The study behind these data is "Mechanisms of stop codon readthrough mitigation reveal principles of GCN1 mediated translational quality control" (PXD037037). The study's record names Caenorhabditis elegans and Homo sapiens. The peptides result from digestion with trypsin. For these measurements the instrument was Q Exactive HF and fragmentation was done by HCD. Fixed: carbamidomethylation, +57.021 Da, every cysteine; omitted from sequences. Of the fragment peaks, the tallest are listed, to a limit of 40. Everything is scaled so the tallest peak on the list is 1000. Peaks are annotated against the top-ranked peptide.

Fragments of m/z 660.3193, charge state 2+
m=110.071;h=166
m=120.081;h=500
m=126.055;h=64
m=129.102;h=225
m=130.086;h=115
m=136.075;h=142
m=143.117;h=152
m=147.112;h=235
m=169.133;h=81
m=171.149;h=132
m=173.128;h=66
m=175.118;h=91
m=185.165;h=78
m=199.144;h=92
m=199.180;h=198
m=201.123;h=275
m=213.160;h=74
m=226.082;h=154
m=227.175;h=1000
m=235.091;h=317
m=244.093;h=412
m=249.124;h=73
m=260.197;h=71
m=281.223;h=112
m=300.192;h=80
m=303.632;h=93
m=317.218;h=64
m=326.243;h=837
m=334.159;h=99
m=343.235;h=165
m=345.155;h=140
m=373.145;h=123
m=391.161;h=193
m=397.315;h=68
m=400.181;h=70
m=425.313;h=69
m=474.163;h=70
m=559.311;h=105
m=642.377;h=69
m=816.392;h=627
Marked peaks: 120.081 imm(F) | 129.102 y1-H2O | 130.086 y1-NH3 | 147.112 y1 | 226.082 b2-H2O | 244.093 b2 | 343.235 y3 | 373.145 b3-H2O | 391.161 b3 | 400.181 y7-NH3^2 | 474.163 internal-PCSE | 559.311 y5 | 816.392 y7
Interpretation: ENFIPCSEPVK [confident, 99%]
Calculated mass: 1318.6227 Da
Mass error: +1.0 ppm
Backbone bonds with an ion: 6 of 10
Measured neutral mass: 1318.624 Da
Stretches of unproven order: E1-N2, P5-C6, S7-E8, P9-V10